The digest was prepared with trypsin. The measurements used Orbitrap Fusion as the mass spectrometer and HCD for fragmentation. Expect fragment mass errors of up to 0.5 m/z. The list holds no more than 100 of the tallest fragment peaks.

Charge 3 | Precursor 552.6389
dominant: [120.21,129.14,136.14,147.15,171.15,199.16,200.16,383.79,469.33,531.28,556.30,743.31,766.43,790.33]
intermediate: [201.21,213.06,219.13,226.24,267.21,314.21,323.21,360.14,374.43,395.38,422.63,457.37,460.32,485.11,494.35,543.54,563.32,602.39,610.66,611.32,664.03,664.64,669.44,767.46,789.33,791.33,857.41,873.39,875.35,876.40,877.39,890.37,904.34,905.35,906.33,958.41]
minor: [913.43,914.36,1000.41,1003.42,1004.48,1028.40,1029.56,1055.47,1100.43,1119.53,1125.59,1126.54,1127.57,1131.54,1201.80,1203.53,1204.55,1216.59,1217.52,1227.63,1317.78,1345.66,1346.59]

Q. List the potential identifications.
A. SKESVPDFPLSPPKK - high

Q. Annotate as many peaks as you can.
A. 147.15 (y1); 469.33 (y4); 556.30 (y5); 669.44 (y6); 766.43 (y7); 383.79 (y7 2+); 913.43 (y8); 457.37 (y8 2+); 1125.59 (y10); 563.32 (y10 2+); 531.28 (b5); 743.31 (b7); 890.37 (b8); 494.35 (b9 2+); 1100.43 (b10); 129.14 (y1-H2O); 611.32 (b6-NH3); 120.21 (immonium F); 767.46 (y7 M+1); 1126.54 (y10 M+1)